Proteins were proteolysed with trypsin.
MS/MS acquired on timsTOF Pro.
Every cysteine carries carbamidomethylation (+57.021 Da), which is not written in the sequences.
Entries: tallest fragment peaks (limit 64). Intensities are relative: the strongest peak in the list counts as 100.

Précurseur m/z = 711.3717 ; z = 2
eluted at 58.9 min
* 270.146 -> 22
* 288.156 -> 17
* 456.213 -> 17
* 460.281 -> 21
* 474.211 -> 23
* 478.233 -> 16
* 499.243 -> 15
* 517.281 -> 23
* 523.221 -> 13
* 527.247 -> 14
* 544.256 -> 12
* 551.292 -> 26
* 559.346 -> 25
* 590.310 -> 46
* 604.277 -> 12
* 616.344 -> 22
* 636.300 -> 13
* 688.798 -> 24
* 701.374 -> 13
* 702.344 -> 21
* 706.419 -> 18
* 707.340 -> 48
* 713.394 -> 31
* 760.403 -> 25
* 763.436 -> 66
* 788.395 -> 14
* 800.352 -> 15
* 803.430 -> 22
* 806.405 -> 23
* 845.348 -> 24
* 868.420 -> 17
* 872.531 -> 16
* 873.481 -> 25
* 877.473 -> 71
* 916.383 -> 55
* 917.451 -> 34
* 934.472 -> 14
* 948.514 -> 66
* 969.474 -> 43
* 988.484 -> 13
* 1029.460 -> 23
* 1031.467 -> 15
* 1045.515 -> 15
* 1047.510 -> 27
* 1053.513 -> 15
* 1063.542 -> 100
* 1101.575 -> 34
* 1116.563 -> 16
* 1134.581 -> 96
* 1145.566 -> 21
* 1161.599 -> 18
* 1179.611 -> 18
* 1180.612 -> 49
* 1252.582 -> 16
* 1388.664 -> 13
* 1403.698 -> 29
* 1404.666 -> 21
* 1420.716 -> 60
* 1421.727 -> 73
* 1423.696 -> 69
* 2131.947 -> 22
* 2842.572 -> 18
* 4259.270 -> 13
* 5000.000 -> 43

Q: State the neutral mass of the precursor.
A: The expression (m/z − 1.00728) × 2 evaluates to 1420.729 Da.

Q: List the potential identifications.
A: SSLADANGFVDVVK [99%]

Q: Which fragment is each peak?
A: 1063.54 y10, 1134.58 y11, 1421.73 precursor, 877.47 y8, 763.44 y7, 948.51 y9, 559.35 y5, 270.15 b3-H2O, 460.28 y4, 706.42 y6, 288.16 b3, 456.21 b5-H2O, 1116.56 y11-H2O, 527.25 b6-H2O

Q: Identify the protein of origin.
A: Sulfide:quinone oxidoreductase, mitochondrial (XAT740_LOCUS11045, A0A814DTL9, Adineta ricciae), residues 284 to 297.

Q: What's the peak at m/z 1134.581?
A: The peak at m/z 1134.581 is y11: the last 11 residues (ADANGFVDVVK), charge 1+.